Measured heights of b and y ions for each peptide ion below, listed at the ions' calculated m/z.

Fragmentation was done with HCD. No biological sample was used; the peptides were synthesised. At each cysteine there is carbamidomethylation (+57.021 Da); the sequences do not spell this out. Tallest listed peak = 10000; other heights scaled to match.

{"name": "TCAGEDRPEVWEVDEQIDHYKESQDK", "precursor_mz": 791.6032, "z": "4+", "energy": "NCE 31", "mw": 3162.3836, "mz": [147.113, 262.086, 262.140, 333.123, 477.230, 508.709, 517.749, 558.243, 575.262, 606.273, 631.804, 651.283, 695.833, 715.804, 734.368, 756.327, 760.355, 817.868, 867.402, 882.409, 897.431, 925.423, 931.924, 944.430, 968.091, 968.109, 1021.453, 1024.963, 1034.490, 1115.479, 1149.517], "intensity": [869, 5488, 989, 1185, 1176, 131, 1790, 430, 446, 703, 728, 213, 519, 471, 892, 216, 1746, 1209, 1715, 695, 1124, 699, 1000, 4102, 10000, 10000, 475, 790, 762, 724, 1032], "label": ["y(1)", "b(2)", "y(2)", "b(3)", "y(4)", "b(9)++", "y(8)++", "b(10)++", "y(9)++", "y(5)", "y(10)++", "b(11)++", "y(11)++", "b(12)++", "y(6)", "b(19)+++", "y(12)++", "y(13)++", "y(14)++", "y(21)+++", "y(7)", "y(22)+++", "y(15)++", "y(23)+++", "b(24)+++", "y(24)+++", "y(25)+++", "y(16)++", "y(8)", "b(10)", "y(9)"]}

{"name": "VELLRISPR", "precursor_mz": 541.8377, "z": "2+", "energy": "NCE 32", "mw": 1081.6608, "mz": [175.119, 229.118, 272.172, 342.202, 359.204, 371.240, 427.782, 455.286, 472.288, 811.504, 854.557], "intensity": [5723, 5317, 1276, 1493, 1462, 590, 10000, 974, 2238, 2159, 518], "label": ["y(1)", "b(2)", "y(2)", "b(3)", "y(3)", "y(6)++", "y(7)++", "b(4)", "y(4)", "b(7)", "y(7)"]}

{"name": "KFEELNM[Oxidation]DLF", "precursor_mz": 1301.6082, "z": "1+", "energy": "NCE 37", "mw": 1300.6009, "mz": [276.171, 405.213, 534.256, 647.340, 761.383], "intensity": [5014, 6125, 5917, 10000, 4047], "label": ["b(2)", "b(3)", "b(4)", "b(5)", "b(6)"]}

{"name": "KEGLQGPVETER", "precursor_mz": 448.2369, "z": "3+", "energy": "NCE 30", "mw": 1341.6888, "mz": [175.119, 203.108, 258.145, 278.658, 304.162, 307.169, 315.166, 355.695, 365.690, 394.201, 405.209, 428.250, 534.252, 556.309, 613.330, 633.320, 730.373, 787.394, 809.452], "intensity": [1630, 98, 454, 646, 575, 604, 583, 273, 2930, 474, 3708, 1561, 10000, 591, 5728, 5312, 2084, 2664, 587], "label": ["y(1)", "y(3)++", "b(2)", "b(5)++", "y(2)", "b(6)++", "b(3)", "b(7)++", "y(6)++", "y(7)++", "y(3)", "b(4)", "y(4)", "b(5)", "b(6)", "y(5)", "y(6)", "y(7)", "b(8)"]}